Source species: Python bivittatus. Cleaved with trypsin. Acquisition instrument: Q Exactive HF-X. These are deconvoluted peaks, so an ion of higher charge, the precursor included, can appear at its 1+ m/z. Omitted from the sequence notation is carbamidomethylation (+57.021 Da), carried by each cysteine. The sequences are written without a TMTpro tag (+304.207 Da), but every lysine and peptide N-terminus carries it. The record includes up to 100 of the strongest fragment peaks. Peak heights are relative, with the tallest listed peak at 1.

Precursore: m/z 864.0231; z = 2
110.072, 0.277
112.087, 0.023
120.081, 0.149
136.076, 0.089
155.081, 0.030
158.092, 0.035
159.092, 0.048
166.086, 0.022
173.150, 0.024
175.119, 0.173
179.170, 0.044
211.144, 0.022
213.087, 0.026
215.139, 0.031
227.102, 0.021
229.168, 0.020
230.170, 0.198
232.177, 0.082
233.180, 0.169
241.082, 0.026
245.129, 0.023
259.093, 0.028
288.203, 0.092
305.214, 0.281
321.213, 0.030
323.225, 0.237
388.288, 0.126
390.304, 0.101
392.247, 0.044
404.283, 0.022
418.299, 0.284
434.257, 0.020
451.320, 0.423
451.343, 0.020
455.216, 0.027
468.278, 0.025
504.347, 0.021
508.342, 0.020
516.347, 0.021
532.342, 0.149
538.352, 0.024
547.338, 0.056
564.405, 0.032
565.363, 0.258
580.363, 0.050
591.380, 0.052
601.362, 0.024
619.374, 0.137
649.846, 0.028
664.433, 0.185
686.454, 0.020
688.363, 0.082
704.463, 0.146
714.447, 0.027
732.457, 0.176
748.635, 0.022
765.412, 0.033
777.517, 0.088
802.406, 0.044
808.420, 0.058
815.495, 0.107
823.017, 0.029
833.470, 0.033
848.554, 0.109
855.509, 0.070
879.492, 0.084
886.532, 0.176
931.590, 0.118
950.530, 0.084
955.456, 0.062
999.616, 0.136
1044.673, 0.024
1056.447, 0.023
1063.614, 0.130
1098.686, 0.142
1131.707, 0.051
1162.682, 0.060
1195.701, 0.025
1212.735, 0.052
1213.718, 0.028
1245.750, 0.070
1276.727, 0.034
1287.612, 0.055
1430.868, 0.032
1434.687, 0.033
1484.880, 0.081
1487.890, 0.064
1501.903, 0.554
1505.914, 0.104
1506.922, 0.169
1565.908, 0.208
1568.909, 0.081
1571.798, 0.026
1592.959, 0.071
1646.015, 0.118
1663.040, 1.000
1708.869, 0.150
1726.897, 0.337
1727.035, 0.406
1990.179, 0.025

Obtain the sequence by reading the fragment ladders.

The precursor ion at m/z 864.0231 carries charge 2+, so its neutral mass is 1726.032 Da.

Beginning at water plus a proton (19.018), read the y ions from the C-terminus:
y1 451.320: +432.302 = K(+304.21)
y2 565.363: +114.043 = N
y3 664.433: +99.070 = V
y4 777.517: +113.084 = L/I
y5 848.554: +71.037 = A
y? 1195.701: +347.147 = a gap of unknown composition
From the last y ion to the whole peptide (MH+): 531.34 = maybe A + R, or L/I + N, or Q + V, after taking off the terminal +304.21; order not shown

Start at 1.007 (a proton) and follow the b series from the N-terminus:
b1 418.299: +417.292 = L/I with the terminal +304.21
b2 532.342: +114.043 = N
b3 619.374: +87.032 = S
b4 732.457: +113.083 = L/I
b5 879.492: +147.035 = M(+15.99)
b6 950.530: +71.038 = A
b7 1063.614: +113.084 = L/I
b8 1162.682: +99.068 = V
b9 1276.727: +114.045 = N
Between the last b ion and the whole peptide (MH+ - H2O): 432.30 = K(+304.21)

Match = LNSLM(+15.99)ALVNK, mass (calc.) = 1726.031 Da. Telling L from I takes more than these masses.

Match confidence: 99%
Labelled peaks: tag ion 305.21 | a1 390.30 | b1 418.30 | y1 451.32 | a2 504.35 | b2 532.34 | y2 565.36 | a3 591.38 | b3-H2O 601.36 | b3 619.37 | y3 664.43 | a4 704.46 | b4-H2O 714.45 | b4 732.46 | y4 777.52 | b5-CH4SO 815.50 | y5 848.55 | prec-NH3^2 855.51 | b5 879.49 | b6-CH4SO 886.53 | y6-CH4SO 931.59 | b6 950.53 | b7-CH4SO 999.62 | y7-CH4SO 1044.67 | b7 1063.61 | b8-CH4SO 1098.69 | y8-CH4SO 1131.71 | b8 1162.68 | y8 1195.70 | b9-CH4SO 1212.74 | y9-CH4SO 1245.75 | b9 1276.73 | prec 1727.04